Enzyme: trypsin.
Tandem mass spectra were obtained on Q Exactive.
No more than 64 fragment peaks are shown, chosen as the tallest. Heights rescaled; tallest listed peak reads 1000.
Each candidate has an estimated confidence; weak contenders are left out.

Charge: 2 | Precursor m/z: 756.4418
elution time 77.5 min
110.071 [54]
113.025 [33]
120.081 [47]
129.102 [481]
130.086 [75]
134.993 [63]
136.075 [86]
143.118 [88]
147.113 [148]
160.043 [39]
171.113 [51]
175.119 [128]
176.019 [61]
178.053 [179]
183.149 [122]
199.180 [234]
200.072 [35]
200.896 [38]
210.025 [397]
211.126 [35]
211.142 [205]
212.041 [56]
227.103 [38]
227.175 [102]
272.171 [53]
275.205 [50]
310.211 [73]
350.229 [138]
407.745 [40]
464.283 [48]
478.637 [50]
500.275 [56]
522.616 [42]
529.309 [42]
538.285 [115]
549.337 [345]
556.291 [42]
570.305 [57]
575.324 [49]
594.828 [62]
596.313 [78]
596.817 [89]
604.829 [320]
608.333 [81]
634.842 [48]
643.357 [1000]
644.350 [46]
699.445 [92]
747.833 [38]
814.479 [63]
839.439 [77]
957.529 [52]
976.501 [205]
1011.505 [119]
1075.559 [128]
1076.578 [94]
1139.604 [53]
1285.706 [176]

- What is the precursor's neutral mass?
  1510.869 Da, i.e. (m/z − 1.00728) × 2.

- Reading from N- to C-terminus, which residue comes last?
  Lysine (K)

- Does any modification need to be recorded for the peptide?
  Yes. To be listed: carbamidomethylation on C8.

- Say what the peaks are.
  y1 +K = 147.11 | y2 +K = 275.21 | y6 = 839.44 | y7 +H = 976.50 | y8 +V = 1075.56 | y8++ = 538.29 | y9++ +L = 594.83 | y10 +P = 1285.71 | y10++ = 643.36 | b2 +LL = 227.18 | y1-H2O = 129.10 | y1-NH3 = 130.09 | y10-NH3++ = 634.84 | a2 = 199.18 | internal PLV = 310.21 | internal PLVHQ = 575.32 | H immonium = 110.07 | Y immonium = 136.08

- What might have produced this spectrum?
  LLPLVHQC[Carbamidomethyl]YLKK
Assignment confidence: 0.99
Not ruled out: none

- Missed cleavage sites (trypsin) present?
  Yes, 1: after K11.

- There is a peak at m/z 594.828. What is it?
  At m/z 594.828 the ion is y9++, which denotes the last 9 residues (LVHQCYLKK), charge 2+.